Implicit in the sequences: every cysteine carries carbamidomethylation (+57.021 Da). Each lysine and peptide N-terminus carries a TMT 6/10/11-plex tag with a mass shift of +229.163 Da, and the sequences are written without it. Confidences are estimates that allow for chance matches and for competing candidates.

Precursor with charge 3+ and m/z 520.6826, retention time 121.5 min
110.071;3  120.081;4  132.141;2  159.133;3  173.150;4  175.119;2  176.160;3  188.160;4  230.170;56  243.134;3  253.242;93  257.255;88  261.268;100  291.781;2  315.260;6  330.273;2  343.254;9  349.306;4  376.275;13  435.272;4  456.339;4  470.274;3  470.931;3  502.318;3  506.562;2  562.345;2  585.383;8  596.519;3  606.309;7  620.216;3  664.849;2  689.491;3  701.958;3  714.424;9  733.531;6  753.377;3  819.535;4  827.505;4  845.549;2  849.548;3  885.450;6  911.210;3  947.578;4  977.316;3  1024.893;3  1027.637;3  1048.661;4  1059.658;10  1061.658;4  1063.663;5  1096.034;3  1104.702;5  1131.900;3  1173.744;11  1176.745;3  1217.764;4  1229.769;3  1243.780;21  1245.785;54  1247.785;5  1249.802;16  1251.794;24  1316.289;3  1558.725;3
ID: LLEELKK (0.65); else LLEEIKK (0.20); else something unlisted (0.15)
Leucine and isoleucine cannot be told apart here.
Neutral mass: 1559.026 Da
Interpreted peaks, taking the likeliest candidate: 230.170 (cleaved tag); 315.260 (a1); 343.254 (b1); 376.275 (y1); 456.339 (b2); 585.383 (b3); 714.424 (b4); 733.531 (y2); 827.505 (b5); 1104.702 (y5)

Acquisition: The sample material stems from Mytilus galloprovincialis. Conditions of this sample: run type: fraction series; material: gills; mixed conditions: control, solvent control (acetone) and TDCPP 10 µg/L at 7 and 28 days; extract: high pH reversed-phase peptide fraction; fraction: fraction 6. Protein cleavage by trypsin. The spectra were recorded on LTQ Orbitrap Elite.